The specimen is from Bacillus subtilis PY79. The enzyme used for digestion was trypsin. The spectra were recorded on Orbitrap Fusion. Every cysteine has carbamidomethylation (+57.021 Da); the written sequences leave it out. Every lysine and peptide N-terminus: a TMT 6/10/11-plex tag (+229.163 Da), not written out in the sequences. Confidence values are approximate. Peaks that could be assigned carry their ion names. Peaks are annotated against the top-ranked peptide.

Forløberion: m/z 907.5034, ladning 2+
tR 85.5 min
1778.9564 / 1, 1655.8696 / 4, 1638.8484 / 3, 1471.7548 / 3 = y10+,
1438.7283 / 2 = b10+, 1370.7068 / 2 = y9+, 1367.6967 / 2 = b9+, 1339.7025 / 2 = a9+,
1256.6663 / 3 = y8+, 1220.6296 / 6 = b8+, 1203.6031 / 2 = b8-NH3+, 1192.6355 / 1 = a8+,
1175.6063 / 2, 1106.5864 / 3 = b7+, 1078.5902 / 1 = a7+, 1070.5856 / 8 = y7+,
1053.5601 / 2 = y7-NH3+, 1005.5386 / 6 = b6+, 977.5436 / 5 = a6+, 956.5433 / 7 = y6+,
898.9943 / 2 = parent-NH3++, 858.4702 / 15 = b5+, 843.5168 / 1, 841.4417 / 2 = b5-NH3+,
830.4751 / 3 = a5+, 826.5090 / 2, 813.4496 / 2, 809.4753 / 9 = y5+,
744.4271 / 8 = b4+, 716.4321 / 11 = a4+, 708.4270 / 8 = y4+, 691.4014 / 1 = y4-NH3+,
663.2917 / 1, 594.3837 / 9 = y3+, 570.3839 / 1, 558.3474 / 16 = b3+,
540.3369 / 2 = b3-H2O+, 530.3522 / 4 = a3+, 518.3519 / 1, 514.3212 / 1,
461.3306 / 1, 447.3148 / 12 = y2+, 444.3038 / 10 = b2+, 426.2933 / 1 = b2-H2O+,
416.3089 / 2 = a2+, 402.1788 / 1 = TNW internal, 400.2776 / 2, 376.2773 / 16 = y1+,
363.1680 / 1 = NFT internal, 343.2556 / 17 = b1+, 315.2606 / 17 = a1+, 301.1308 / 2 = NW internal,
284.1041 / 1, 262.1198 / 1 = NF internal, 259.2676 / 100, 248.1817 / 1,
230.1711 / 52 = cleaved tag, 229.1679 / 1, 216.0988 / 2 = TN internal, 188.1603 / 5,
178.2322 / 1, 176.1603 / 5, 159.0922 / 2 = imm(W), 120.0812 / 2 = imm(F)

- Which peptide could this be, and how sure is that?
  {"ITNWNFTNFAK": "99%"}

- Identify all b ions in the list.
  b1, b2, b3, b4, b5, b6, b7, b8, b9 and b10.

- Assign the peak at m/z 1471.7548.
  The peak at m/z 1471.7548 comes from y10+, that is, the last 10 residues (TNWNFTNFAK), charge 1+.

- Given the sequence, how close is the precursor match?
  The deviation from the calculated m/z of 907.5037 is -0.3 ppm.

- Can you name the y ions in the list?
  y1, y2, y3, y4, y5, y6, y7, y8, y9 and y10.